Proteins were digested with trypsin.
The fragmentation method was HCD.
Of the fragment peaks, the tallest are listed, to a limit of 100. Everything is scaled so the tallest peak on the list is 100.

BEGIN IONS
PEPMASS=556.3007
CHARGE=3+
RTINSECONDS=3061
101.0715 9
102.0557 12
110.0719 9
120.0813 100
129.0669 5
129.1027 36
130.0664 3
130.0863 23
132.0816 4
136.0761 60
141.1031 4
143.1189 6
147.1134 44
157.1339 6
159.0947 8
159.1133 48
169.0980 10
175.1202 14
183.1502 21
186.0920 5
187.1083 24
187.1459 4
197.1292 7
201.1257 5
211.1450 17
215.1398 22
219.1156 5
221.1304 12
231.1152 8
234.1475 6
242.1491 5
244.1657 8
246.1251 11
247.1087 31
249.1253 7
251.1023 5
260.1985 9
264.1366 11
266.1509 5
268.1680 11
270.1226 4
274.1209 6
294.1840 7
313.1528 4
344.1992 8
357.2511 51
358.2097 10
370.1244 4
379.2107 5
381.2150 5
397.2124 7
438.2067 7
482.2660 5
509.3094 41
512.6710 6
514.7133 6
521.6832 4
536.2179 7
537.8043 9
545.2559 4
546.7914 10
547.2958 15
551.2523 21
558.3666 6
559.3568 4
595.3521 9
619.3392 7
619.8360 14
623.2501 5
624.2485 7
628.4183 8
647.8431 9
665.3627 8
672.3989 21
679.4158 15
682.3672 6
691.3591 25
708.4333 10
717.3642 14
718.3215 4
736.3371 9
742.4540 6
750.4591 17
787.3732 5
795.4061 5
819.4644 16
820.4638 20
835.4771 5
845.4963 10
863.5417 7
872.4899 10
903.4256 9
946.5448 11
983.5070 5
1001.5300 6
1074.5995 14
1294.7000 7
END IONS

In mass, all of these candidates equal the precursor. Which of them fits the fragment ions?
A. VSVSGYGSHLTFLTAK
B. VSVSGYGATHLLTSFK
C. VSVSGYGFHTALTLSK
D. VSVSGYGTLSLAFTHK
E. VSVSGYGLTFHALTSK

B, peptide VSVSGYGATHLLTSFK.

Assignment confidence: confident, 99%
Marked peaks:
Imm-H 110.0719
Imm-F 120.0813
y1-H2O 129.1027
y1-NH3 130.0863
Imm-Y 136.0761
y1 147.1134
a2 159.1133
b2-H2O 169.0980
b2 187.1083
b3-H2O 268.1680
y2 294.1840
y3 381.2150
y4 482.2660
y10++ 537.8043
y5 595.3521
y11++ 619.3392
y12++ 647.8431
y13-H2O++ 682.3672
y13++ 691.3591
y6 708.4333
y7 845.4963
y8 946.5448
y10 1074.5995
y12 1294.7000